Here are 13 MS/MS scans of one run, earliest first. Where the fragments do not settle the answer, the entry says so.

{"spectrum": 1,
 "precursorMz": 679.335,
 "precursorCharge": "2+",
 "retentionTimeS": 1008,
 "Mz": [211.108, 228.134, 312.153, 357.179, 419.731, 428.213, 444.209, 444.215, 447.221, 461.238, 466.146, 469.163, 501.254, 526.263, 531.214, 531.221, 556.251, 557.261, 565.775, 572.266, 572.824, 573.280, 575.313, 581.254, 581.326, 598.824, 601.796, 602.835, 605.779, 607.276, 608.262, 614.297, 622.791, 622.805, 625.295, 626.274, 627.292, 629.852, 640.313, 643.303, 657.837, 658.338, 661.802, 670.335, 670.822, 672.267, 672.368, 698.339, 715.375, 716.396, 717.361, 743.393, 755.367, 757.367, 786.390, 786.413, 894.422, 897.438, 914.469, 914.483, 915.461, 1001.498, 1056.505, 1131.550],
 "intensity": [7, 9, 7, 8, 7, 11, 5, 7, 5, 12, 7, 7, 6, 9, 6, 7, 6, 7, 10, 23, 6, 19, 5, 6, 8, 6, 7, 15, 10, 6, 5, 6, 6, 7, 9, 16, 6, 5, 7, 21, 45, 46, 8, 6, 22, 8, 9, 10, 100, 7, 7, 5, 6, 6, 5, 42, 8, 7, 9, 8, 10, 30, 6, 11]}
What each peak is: 447.221 -> y(4) | 715.375 -> y(6) | 786.413 -> y(7) | 914.469 -> y(8) | 1001.498 -> y(9) | 501.254 -> y(9)++ | 565.775 -> y(10)++ | 622.791 -> y(11)++ | 228.134 -> b(2) | 357.179 -> b(3) | 444.209 -> b(4) | 572.266 -> b(5) | 643.303 -> b(6) | 698.339 -> y(6)-NH3 | 897.438 -> y(8)-NH3 | 557.261 -> y(10)-NH3++ | 211.108 -> b(2)-NH3 | 625.295 -> b(6)-H2O | 626.274 -> b(6)-NH3 | 894.422 -> b(8)-NH3 | 670.335 -> p-H2O++ | 670.822 -> p-NH3++
Best match: LNESQAPK[Carbamyl]ADNK
ID confidence: 80%
Competing matches: none in contention
Observed mass: 1356.655 Da

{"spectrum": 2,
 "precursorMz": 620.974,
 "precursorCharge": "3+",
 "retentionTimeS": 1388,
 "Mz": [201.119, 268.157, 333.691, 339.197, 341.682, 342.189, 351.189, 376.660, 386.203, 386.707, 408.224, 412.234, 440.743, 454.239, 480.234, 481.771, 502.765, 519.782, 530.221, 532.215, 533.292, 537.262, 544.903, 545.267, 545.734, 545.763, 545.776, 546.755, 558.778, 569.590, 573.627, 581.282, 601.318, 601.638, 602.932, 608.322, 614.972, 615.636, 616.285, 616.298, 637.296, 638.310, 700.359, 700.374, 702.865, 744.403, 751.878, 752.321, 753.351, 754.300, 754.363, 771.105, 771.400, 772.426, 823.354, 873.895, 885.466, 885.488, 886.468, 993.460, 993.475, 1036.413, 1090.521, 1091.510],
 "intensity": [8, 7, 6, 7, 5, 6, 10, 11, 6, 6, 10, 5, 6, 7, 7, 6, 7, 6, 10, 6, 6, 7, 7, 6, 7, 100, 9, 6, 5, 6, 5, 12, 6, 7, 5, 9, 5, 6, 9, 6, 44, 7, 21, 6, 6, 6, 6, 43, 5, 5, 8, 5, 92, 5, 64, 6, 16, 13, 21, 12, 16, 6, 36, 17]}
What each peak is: 408.224 -> y(3) | 993.475 -> y(8) | 1090.521 -> y(9) | 545.763 -> y(9)++ | 581.282 -> y(10)++ | 753.351 -> y(13)++ | 700.359 -> b(6) | 771.400 -> b(7) | 386.203 -> b(7)++ | 537.262 -> y(9)-NH3++ | 339.197 -> b(3)-NH3 | 341.682 -> b(6)-H2O++ | 754.363 -> b(7)-NH3 | 614.972 -> p-H2O+++
Best match: KLNESQAPK[Carbamyl]ADNNFNK
ID confidence: 25%
Competing matches: KLNESQAPKADNNFNK[Carbamyl], probability 10%
Observed mass: 1859.900 Da

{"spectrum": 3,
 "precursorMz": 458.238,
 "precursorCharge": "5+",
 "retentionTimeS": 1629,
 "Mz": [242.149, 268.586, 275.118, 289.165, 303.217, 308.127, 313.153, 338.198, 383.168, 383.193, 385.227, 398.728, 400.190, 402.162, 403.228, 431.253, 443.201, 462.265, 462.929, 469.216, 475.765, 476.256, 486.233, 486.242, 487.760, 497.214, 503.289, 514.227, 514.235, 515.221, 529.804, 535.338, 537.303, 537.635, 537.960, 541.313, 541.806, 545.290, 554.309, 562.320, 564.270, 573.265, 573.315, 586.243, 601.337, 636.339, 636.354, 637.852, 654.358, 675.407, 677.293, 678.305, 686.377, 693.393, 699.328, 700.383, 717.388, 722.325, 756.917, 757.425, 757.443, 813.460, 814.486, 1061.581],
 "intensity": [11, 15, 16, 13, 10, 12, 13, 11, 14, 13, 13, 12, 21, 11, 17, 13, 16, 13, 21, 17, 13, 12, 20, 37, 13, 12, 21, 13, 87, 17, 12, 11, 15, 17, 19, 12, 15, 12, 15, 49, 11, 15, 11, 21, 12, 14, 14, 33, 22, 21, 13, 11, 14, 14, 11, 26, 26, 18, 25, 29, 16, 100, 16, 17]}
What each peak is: 303.217 -> y(2) | 503.289 -> y(4) | 813.460 -> y(7) | 475.765 -> y(8)++ | 636.354 -> y(11)++ | 462.265 -> y(12)+++ | 756.917 -> y(14)++ | 537.303 -> y(15)+++ | 400.190 -> b(3) | 514.235 -> b(4) | 677.293 -> b(5) | 383.168 -> b(3)-NH3 | 497.214 -> b(4)-NH3 | 443.201 -> b(8)-NH3++ | 486.242 -> a(4) | 242.149 -> int GAI | 537.635 -> y(15)+++ isotope | 757.425 -> y(14)++ isotope
Best match: RDQNYPGAIAIHHPNVAEKR as its M+1 isotope
ID confidence: 30%
Competing matches: RDQNYPGAIAIHHPN[Deamidated]VAEKR, probability 15%
Observed mass: 2286.154 Da (M+1 peak)

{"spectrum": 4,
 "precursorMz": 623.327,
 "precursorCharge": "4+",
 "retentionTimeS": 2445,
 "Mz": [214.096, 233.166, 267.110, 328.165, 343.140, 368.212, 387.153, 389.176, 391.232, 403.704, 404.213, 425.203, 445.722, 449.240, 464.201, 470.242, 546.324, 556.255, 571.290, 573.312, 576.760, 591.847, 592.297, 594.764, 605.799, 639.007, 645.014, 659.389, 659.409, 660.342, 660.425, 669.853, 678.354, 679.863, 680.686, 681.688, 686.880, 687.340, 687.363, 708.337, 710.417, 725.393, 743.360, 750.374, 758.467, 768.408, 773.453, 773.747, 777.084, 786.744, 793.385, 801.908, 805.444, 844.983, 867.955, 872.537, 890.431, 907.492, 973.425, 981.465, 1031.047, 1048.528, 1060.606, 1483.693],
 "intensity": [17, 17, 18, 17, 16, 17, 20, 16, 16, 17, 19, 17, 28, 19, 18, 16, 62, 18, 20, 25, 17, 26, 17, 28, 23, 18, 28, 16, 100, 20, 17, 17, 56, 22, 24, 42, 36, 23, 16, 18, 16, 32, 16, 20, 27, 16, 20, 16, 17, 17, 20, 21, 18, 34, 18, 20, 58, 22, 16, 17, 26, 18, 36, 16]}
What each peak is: 546.324 -> y(5) | 659.409 -> y(6) | 758.467 -> y(7) | 872.537 -> y(8) | 1060.606 -> y(10) | 686.880 -> y(13)++ | 801.908 -> y(15)++ | 773.747 -> y(21)+++ | 678.354 -> y(13)-NH3++ | 793.385 -> y(15)-NH3++ | 743.360 -> b(7)-NH3 | 750.374 -> b(14)-H2O++
Best match: NGFIQSLKDDPSQSTNVLGEAK[Methyl]K
ID confidence: 20%
Competing matches: NGFIQSLKDDPSQSTNVLGE[Methyl]AKK, probability 20%
Observed mass: 2489.279 Da

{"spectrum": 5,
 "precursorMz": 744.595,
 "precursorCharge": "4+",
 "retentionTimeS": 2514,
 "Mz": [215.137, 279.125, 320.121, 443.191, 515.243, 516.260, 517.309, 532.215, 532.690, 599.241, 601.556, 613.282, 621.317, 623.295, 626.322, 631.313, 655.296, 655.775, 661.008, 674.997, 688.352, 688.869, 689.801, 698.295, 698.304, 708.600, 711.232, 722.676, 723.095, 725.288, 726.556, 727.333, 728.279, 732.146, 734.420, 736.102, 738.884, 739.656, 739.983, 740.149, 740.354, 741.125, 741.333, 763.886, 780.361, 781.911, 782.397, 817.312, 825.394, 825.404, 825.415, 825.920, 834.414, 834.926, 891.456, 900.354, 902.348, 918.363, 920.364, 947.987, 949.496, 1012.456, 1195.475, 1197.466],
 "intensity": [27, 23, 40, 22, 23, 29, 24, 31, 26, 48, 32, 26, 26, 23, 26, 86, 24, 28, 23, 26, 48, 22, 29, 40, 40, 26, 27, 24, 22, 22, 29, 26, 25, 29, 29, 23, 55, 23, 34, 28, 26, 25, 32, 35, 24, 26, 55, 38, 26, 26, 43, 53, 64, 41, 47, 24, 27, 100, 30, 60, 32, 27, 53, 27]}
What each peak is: 834.414 -> y(15)++ | 947.987 -> y(17)++ | 817.312 -> b(8) | 918.363 -> b(9) | 1195.475 -> b(11) | 631.313 -> y(11)-H2O++ | 688.352 -> y(12)-NH3++ | 738.884 -> y(13)-NH3++ | 782.397 -> y(14)-NH3++ | 825.415 -> y(15)-H2O++ | 900.354 -> b(9)-H2O | 740.354 -> p-NH3++++ | 825.920 -> y(15)-H2O++ isotope
Best match: TPQNSADCTYNLSSTLTLTSTQYNSHK
ID confidence: 60%
Competing matches: none in contention
Observed mass: 2974.351 Da

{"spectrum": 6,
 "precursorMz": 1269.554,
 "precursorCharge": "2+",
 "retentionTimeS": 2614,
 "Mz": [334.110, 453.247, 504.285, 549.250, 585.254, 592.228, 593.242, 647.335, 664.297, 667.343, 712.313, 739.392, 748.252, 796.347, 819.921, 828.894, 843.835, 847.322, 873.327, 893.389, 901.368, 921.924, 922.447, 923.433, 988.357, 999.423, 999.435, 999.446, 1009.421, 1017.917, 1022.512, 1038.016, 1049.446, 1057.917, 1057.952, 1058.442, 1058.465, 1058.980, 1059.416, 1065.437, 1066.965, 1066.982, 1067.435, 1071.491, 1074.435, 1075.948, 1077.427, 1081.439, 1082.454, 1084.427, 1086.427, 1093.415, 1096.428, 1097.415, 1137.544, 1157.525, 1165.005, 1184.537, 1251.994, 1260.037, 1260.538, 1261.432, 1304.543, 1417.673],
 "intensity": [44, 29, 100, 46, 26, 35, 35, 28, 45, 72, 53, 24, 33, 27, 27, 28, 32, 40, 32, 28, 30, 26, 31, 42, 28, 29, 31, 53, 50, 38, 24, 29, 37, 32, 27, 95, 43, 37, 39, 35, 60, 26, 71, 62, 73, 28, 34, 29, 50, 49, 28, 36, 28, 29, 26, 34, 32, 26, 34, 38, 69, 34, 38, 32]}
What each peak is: 549.250 -> y(5) | 712.313 -> y(6) | 999.446 -> y(8) | 843.835 -> y(15)++ | 1017.917 -> y(18)++ | 1082.454 -> y(19)++ | 504.285 -> b(4) | 667.343 -> b(5) | 796.347 -> y(7)-NH3 | 1065.437 -> b(9)-NH3 | 1260.538 -> p-H2O++
Best match: VFKQ[Deamidated]YANDN[Deamidated]GVDGEWTYDDATK
ID confidence: 20%
Competing matches: VFKQ[Deamidated]YAN[Deamidated]DNGVDGEWTYDDATK, probability 5%
Observed mass: 2537.093 Da

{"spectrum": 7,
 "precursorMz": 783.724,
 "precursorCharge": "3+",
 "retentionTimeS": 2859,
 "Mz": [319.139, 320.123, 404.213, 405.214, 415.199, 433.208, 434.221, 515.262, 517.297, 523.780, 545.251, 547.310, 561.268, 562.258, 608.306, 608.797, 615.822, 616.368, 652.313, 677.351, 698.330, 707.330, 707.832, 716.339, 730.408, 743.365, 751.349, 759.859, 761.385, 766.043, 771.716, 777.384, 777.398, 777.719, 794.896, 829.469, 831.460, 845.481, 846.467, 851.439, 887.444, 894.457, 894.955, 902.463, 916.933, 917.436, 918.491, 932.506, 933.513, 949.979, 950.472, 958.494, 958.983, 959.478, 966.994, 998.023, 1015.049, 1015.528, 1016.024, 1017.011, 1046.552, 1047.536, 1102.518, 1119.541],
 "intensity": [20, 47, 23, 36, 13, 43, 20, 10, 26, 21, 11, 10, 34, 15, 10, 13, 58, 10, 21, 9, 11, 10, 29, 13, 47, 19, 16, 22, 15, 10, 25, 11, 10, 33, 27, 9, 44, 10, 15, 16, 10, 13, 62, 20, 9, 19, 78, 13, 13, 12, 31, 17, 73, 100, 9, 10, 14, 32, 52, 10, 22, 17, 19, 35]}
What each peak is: 404.213 -> y(4) | 517.297 -> y(5) | 616.368 -> y(6) | 730.408 -> y(7) | 831.460 -> y(8) | 918.491 -> y(9) | 1046.552 -> y(10) | 523.780 -> y(10)++ | 615.822 -> y(12)++ | 794.896 -> y(15)++ | 851.439 -> y(16)++ | 894.955 -> y(17)++ | 958.983 -> y(18)++ | 1015.528 -> y(19)++ | 677.351 -> y(19)+++ | 320.123 -> b(3) | 433.208 -> b(4) | 561.268 -> b(5) | 761.385 -> b(7) | 1119.541 -> b(10) | 608.797 -> b(11)++ | 652.313 -> b(12)++ | 716.339 -> b(13)++ | 759.859 -> b(14)++ | 916.933 -> b(17)++ | 515.262 -> y(10)-NH3++ | 949.979 -> y(18)-H2O++ | 950.472 -> y(18)-NH3++ | 415.199 -> b(4)-H2O | 1102.518 -> b(10)-NH3 | 707.832 -> b(13)-NH3++ | 751.349 -> b(14)-NH3++ | 405.214 -> a(4) | 777.719 -> p-H2O+++ | 917.436 -> b(17)++ isotope | 959.478 -> y(18)++ isotope | 1016.024 -> y(19)++ isotope
Best match: N[Deamidated]GFIQSLKDDPSQSTNVLGEAK
ID confidence: 98%
Competing matches: none in contention
Modified residues: deamidation on N1
Molecular formula: C100H161N27O38
Species: Staphylococcus aureus
Observed mass: 2348.150 Da
Order not shown by the fragments: N1-F3, K8-D10, G19-K22

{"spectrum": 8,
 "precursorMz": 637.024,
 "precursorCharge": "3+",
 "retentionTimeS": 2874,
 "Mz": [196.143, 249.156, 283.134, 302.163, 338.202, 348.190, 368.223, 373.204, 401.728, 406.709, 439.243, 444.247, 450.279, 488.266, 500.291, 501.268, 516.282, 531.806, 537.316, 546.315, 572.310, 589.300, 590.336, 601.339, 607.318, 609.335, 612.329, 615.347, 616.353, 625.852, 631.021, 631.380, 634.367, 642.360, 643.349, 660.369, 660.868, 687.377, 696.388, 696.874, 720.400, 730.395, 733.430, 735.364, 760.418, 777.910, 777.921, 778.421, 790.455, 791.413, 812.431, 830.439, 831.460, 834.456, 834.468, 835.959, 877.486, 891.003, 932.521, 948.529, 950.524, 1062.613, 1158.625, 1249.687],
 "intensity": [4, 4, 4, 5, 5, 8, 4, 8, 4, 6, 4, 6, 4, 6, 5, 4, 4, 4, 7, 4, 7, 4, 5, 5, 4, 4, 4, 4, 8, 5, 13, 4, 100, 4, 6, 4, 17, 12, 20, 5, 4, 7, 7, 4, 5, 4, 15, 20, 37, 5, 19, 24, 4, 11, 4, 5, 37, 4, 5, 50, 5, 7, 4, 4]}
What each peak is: 450.279 -> y(3) | 537.316 -> y(4) | 634.367 -> y(5) | 733.430 -> y(6) | 790.455 -> y(7) | 877.486 -> y(8) | 439.243 -> y(8)++ | 948.529 -> y(9) | 616.353 -> y(5)-H2O | 1158.625 -> y(11)-H2O | 631.021 -> p-NH3+++ | 348.190 -> int IYA
Best match: LLIYAASDLASGVPSRFK as its M+1 isotope
ID confidence: 90%
Competing matches: none in contention
Modified residues: none
Molecular formula: C88H142N22O25
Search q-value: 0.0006
Observed mass: 1908.050 Da (M+1 peak)
Order not shown by the fragments: L1-L9, R16-K18

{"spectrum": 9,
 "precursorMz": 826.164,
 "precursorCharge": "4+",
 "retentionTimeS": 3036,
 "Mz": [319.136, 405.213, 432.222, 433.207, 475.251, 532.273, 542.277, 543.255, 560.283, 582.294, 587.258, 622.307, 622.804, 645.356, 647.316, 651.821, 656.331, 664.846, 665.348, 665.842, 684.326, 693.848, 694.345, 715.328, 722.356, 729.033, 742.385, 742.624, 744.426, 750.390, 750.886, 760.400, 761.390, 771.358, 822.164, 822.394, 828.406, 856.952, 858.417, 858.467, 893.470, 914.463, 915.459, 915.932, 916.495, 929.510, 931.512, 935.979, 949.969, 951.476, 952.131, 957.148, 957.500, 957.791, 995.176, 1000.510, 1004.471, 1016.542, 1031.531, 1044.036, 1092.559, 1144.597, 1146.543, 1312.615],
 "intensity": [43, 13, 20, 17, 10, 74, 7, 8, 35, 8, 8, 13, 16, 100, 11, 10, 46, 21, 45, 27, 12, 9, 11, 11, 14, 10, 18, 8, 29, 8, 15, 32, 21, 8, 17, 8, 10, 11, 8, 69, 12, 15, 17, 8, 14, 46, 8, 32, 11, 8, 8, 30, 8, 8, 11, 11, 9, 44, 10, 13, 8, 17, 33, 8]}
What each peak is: 693.848 -> y(13)++ | 750.390 -> y(14)++ | 856.952 -> y(16)++ | 935.979 -> y(18)++ | 914.463 -> y(26)+++ | 957.148 -> y(27)+++ | 319.136 -> b(3) | 432.222 -> b(4) | 560.283 -> b(5) | 647.316 -> b(6) | 760.400 -> b(7) | 651.821 -> b(12)++ | 656.331 -> y(12)-H2O++ | 542.277 -> b(5)-H2O | 543.255 -> b(5)-NH3 | 742.385 -> b(7)-H2O | 694.345 -> y(13)++ isotope | 750.886 -> y(14)++ isotope
Best match: NGFIQSLKDDPSQSANVLGEAQKLNDSQ[Deamidated]APK as its M+1 isotope
ID confidence: 35%
Competing matches: NGFIQSLKDDPSQ[Deamidated]SANVLGEAQ[Deamidated]KLNDSQAPK, probability 20%; NGFIQSLKDDPSQ[Deamidated]SANVLGEAQKLNDSQ[Deamidated]APK, probability 15%; NGFIQSLKDDPSQ[Deamidated]SANVLGEAQKLN[Deamidated]DSQAPK, probability 15%
Species: Staphylococcus aureus
Observed mass: 3300.627 Da (M+1 peak)

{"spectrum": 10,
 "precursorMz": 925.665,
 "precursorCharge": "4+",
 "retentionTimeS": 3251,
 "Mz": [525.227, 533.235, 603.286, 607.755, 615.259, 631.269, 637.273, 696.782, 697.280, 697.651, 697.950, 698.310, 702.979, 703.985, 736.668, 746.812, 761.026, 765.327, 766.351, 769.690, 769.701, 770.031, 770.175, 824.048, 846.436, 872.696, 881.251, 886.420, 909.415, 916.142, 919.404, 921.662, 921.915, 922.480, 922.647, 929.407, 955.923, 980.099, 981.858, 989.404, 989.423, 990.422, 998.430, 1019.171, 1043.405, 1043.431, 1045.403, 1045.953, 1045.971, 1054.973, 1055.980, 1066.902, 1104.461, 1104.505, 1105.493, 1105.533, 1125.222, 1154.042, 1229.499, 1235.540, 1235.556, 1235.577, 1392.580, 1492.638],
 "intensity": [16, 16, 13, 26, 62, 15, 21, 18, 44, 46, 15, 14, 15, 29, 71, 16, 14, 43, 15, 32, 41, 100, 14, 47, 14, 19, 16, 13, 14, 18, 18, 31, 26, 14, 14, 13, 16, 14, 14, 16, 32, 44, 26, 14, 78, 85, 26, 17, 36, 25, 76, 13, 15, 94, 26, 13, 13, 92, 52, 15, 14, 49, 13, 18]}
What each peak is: 637.273 -> y(5) | 765.327 -> y(6) | 1043.431 -> y(8) | 1229.499 -> y(9) | 615.259 -> y(9)++ | 1392.580 -> y(10) | 696.782 -> y(10)++ | 919.404 -> b(17)++ | 998.430 -> b(19)++ | 1054.973 -> b(20)++ | 1104.505 -> b(21)++ | 736.668 -> b(21)+++ | 1154.042 -> b(22)++ | 769.701 -> b(22)+++ | 1235.577 -> b(23)++ | 824.048 -> b(23)+++ | 989.423 -> b(19)-H2O++ | 1045.971 -> b(20)-H2O++ | 697.280 -> y(10)++ isotope | 770.031 -> b(22)+++ isotope
Best match: MYFLTAHHC[Carbamidomethyl]GMGTASTAASIVVYWN[Deamidated]YQNSTC[Carbamidomethyl]R as its M+1 isotope
ID confidence: 70%
Competing matches: none in contention
Observed mass: 3698.631 Da (M+1 peak)

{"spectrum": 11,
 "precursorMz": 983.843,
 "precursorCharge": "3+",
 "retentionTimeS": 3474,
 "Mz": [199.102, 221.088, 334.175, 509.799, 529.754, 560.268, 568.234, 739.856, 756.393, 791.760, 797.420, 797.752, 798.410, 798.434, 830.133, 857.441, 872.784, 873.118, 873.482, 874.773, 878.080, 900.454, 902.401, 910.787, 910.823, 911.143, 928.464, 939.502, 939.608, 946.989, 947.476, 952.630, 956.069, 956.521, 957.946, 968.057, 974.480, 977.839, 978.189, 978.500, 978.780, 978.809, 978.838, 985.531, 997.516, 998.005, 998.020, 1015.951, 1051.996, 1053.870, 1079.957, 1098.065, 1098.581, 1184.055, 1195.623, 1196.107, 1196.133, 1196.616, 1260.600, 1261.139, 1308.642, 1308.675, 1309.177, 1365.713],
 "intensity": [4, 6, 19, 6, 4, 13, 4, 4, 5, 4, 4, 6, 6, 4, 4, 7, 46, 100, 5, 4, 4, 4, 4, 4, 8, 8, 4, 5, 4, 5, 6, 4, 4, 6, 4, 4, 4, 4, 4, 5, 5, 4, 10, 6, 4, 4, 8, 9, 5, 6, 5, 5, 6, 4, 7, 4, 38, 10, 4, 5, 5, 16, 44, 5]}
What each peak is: 509.799 -> y(9)++ | 946.989 -> y(17)++ | 997.516 -> y(18)++ | 1195.623 -> y(22)++ | 1308.675 -> y(24)++ | 872.784 -> y(24)+++ | 221.088 -> b(2) | 334.175 -> b(3) | 560.268 -> b(5) | 756.393 -> b(7) | 857.441 -> b(8) | 956.521 -> b(9) | 977.839 -> p-H2O+++ | 873.118 -> y(24)+++ isotope | 998.020 -> y(18)++ isotope | 1309.177 -> y(24)++ isotope
Best match: GYLPEPVTVTWNSGTLTN[Deamidated]GVRTFPSVR
ID confidence: 80%
Competing matches: GYLPEPVTVTWN[Deamidated]SGTLTNGVRTFPSVR, probability 5%
Observed mass: 2948.507 Da

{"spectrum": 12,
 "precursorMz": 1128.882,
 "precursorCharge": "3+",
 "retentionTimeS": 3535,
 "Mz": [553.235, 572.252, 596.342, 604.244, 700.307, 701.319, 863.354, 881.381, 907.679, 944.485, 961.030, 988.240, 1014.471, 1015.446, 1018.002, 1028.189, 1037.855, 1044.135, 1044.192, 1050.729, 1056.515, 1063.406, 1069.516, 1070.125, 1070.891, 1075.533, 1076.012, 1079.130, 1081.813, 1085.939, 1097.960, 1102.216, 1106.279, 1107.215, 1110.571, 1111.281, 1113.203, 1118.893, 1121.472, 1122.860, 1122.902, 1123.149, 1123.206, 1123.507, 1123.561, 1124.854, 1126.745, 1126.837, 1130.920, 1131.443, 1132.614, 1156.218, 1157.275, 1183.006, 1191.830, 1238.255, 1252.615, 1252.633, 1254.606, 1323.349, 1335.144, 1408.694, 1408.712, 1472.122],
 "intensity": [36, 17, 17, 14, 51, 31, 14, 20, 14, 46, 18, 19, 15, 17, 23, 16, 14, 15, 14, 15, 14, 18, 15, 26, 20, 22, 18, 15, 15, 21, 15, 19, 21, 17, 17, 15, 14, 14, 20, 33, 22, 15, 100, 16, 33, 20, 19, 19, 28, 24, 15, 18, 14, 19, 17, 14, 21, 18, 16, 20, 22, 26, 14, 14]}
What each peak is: 944.485 -> y(16)++ | 1018.002 -> y(17)++ | 1252.633 -> y(21)++ | 881.381 -> b(7) | 1123.507 -> b(9) | 553.235 -> b(5)-H2O | 700.307 -> b(6)-H2O | 1123.206 -> p-NH3+++
Best match: EQQNAFYEILNM[Oxidation]PNLNEEQRN[Deamidated]GFIQSLK
ID confidence: 25%
Competing matches: EQQNAFYEILNM[Oxidation]PN[Deamidated]LNEEQRNGFIQSLK, probability 5%
Observed mass: 3383.624 Da

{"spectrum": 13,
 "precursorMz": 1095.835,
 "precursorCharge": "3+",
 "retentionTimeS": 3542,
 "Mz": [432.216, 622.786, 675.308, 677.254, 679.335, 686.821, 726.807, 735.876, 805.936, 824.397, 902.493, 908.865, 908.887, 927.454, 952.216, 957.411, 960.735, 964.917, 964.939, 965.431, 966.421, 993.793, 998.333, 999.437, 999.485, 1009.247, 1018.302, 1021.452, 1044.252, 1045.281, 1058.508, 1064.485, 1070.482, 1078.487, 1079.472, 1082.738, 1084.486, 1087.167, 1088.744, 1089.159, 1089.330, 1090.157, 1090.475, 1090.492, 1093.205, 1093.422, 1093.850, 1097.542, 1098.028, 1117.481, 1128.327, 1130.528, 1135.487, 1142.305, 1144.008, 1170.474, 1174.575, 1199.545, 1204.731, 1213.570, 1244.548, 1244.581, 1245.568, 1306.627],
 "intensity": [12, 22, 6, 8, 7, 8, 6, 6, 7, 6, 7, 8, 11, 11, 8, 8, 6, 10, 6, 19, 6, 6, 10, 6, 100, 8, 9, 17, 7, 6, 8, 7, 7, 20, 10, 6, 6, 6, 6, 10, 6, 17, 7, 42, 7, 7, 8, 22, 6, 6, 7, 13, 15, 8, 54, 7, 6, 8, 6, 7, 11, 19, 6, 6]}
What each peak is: 432.216 -> y(3) | 675.308 -> y(5) | 999.485 -> y(8) | 1130.528 -> y(9) | 1244.581 -> y(10) | 622.786 -> y(10)++ | 679.335 -> y(11)++ | 735.876 -> y(12)++ | 677.254 -> b(6) | 964.917 -> b(16)++ | 1021.452 -> b(17)++ | 1078.487 -> b(18)++ | 1144.008 -> b(19)++ | 1135.487 -> b(19)-NH3++ | 1090.157 -> p-NH3+++ | 1090.492 -> p-NH3+++ isotope
Best match: ADNN[Deamidated]FNKEQQN[Deamidated]AFYEILNMPNLNEEQR
ID confidence: 15%
Competing matches: ADN[Deamidated]NFNKEQQN[Deamidated]AFYEILNMPNLNEEQR, probability 15%; ADNNFN[Deamidated]KEQQN[Deamidated]AFYEILNMPNLNEEQR, probability 10%; ADNN[Deamidated]FNKEQQ[Deamidated]NAFYEILNMPNLNEEQR, probability 10%
Observed mass: 3284.483 Da

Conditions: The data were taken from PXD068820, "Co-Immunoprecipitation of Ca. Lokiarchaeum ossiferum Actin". The sample analysed here came from Candidatus Lokiarchaeum ossiferum. Digestion was done with trypsin. The mass spectrometer used for acquisition was timsTOF HT.